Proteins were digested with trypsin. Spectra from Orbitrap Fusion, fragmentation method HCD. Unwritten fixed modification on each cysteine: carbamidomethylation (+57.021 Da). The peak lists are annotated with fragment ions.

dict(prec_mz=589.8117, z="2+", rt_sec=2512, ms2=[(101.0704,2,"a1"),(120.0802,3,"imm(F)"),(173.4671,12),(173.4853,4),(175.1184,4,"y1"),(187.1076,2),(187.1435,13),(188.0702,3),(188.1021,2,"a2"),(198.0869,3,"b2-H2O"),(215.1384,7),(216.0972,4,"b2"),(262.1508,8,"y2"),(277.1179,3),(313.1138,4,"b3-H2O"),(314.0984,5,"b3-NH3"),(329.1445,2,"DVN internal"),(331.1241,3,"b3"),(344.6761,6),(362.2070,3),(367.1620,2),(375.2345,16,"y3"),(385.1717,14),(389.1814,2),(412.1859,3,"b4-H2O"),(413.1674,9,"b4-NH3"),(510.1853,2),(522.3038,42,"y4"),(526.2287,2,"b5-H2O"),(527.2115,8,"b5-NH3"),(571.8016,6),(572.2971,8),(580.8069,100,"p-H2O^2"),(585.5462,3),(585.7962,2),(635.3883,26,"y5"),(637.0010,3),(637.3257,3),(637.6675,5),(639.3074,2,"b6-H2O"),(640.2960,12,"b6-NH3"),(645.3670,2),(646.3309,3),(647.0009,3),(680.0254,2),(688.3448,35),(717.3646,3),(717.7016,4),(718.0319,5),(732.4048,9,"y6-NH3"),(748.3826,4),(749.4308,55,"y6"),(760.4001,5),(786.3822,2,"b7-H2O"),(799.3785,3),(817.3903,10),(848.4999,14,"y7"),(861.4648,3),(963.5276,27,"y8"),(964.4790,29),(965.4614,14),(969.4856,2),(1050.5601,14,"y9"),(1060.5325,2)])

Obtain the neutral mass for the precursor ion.
Using (m/z − 1.00728) × 2, the mass is 1177.609 Da.

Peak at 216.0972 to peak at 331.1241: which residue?
Observed 115.0269, residue mass 115.0269, matched to aspartate (D).

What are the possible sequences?
QSDVNLFLSR
Probability: 99%

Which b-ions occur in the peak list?
b2 and b3.

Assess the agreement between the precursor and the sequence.
The error is -0.2 ppm, given a calculated m/z of 589.8118.